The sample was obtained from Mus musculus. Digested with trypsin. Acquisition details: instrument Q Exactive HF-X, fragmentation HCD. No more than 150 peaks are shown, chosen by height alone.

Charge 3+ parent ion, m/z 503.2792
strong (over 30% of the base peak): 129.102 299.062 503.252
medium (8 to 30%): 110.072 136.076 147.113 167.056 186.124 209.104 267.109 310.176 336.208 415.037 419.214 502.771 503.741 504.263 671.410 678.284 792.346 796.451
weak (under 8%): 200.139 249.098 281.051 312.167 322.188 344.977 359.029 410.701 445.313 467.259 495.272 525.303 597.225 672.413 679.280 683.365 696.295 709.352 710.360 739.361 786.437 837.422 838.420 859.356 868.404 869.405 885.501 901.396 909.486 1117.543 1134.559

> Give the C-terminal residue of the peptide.
Lysine, symbol K.

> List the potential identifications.
KTQHQVDPEAKVK
Posterior probability: 99%

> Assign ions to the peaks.
147.113 [y1+] | 445.313 [y4+] | 671.410 [y6+] | 336.208 [y6++] | 786.437 [y7+] | 885.501 [y8+] | 495.272 [b4+] | 312.167 [b5++] | 837.422 [b7+] | 419.214 [b7++] | 1134.559 [b10+] | 129.102 [y1-H2O+] | 410.701 [b7-NH3++] | 525.303 [internal PEAKV] | 110.072 [imm. H] | 672.413 [y6+ iso1] | 838.420 [b7+ iso1]
Likely interfering peptide: HENESVYK (2+, m/z 503.24): 267.109 [b2+] | 310.176 [y2+] | 597.225 [b5+] | 696.295 [b6+] | 739.361 [y6+] | 859.356 [b7+] | 868.404 [y7+]